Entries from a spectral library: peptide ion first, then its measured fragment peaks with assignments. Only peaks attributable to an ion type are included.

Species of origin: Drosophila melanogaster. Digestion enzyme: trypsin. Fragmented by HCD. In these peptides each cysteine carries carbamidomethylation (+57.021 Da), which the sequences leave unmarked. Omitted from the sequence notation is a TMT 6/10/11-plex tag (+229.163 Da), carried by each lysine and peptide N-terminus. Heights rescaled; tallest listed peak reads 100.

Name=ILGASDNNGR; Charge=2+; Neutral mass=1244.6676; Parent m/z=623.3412
mass/charge	RelativeIntensity	assignment
112.09	10.5	R-NH3 immonium
158.09	23.8	y(1)-NH3+
159.08	2.3	internal-AS
171.11	5.8	internal-LG
175.12	18.0	y(1)+
215.11	5.5	y(2)-NH3+
229.09	6.1	internal-NN
230.17	100.0	whole tag
232.14	8.8	y(2)+
242.15	4.1	internal-LGA
274.10	2.3	internal-ASD
315.26	23.3	a(1)+
329.16	8.3	y(3)-NH3+
331.12	2.5	internal-GASD
343.25	27.1	b(1)+
346.18	4.7	y(3)+
442.22	2.6	y(4)-H2O+
443.20	10.1	y(4)-NH3+
456.34	10.4	b(2)+
460.23	30.7	y(4)+
513.36	16.5	b(3)+
556.40	4.4	a(4)+
575.25	2.8	y(5)+
584.40	9.9	b(4)+
643.44	2.5	a(5)+
671.43	3.5	b(5)+
786.46	5.4	b(6)+
790.34	6.2	y(8)+
903.43	4.1	y(9)+
Confidence in the match: high, 99%

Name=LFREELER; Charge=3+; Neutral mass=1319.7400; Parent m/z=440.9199
mass/charge	RelativeIntensity	assignment
112.09	32.0	R-NH3 immonium
120.08	99.0	F immonium
158.09	22.0	y(1)-NH3+
175.12	100.0	y(1)+
230.17	62.4	whole tag
259.09	6.8	internal-EE
287.14	7.2	y(2)-NH3+
304.16	15.5	y(2)+
315.26	16.6	a(1)+
323.72	14.2	b(3)++
343.25	49.1	b(1)+
388.24	6.9	b(4)++
417.25	21.1	y(3)+
452.76	41.3	b(5)++
489.76	12.3	y(7)++
490.32	19.4	b(2)+
509.30	7.3	b(6)++
528.28	10.1	y(4)-H2O+
546.29	26.9	y(4)+
573.82	7.1	b(7)++
629.40	19.7	b(3)-NH3+
657.32	7.5	y(5)-H2O+
675.33	27.4	y(5)+
758.44	9.9	b(4)-NH3+
814.41	9.1	y(6)-NH3+
887.49	5.4	b(5)-NH3+
961.47	17.2	y(7)-NH3+
Confidence in the match: high, 99%

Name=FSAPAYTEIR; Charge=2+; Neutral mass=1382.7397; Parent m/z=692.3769
mass/charge	RelativeIntensity	assignment
112.09	8.4	R-NH3 immonium
120.08	22.6	F immonium
136.08	66.6	Y immonium
141.10	5.5	internal-AP-CO
158.09	14.1	y(1)-NH3+
169.10	13.6	internal-AP
175.12	64.6	y(1)+
213.09	7.2	internal-TE-H2O
230.17	100.0	whole tag
231.10	7.3	internal-TE
271.18	11.6	y(2)-NH3+
288.20	50.1	y(2)+
332.16	9.6	internal-PAY
349.24	14.3	a(1)+
377.24	19.2	b(1)+
436.28	8.4	a(2)+
464.27	27.9	b(2)+
507.31	11.2	a(3)+
535.31	39.9	b(3)+
562.25	9.9	internal-PAYTE
675.40	8.8	a(5)+
703.40	38.3	b(5)+
832.42	6.4	y(7)-NH3+
838.47	7.0	a(6)+
849.45	25.0	y(7)+
866.46	14.1	b(6)+
920.49	9.6	y(8)+
949.50	7.0	b(7)-H2O+
967.51	7.0	b(7)+
1007.52	24.0	y(9)+
1068.56	5.1	a(8)+
1096.55	11.4	b(8)+
Confidence in the match: high, 99%

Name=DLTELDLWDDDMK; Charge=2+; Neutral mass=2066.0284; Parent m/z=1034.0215
mass/charge	RelativeIntensity	assignment
230.17	85.9	whole tag
345.20	100.0	b(1)+
376.28	27.9	y(1)+
430.29	17.9	a(2)+
458.28	17.9	b(2)+
507.32	26.5	y(2)+
559.33	21.4	b(3)+
688.37	23.0	b(4)+
801.46	18.4	b(5)+
916.48	34.4	b(6)+
Confidence in the match: high, 99%

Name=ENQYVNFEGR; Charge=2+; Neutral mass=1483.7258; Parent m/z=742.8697
mass/charge	RelativeIntensity	assignment
112.09	19.7	R-NH3 immonium
120.08	31.7	F immonium
136.08	69.1	Y immonium
158.09	29.8	y(1)-NH3+
175.12	47.0	y(1)+
215.11	17.2	y(2)-NH3+
230.17	100.0	whole tag
232.14	54.6	y(2)+
473.26	22.4	b(2)+
508.25	28.0	y(4)+
573.32	33.5	a(3)+
601.31	59.2	b(3)+
764.38	33.4	b(4)+
863.44	14.5	b(5)+
977.49	17.2	b(6)+
Confidence in the match: high, 99%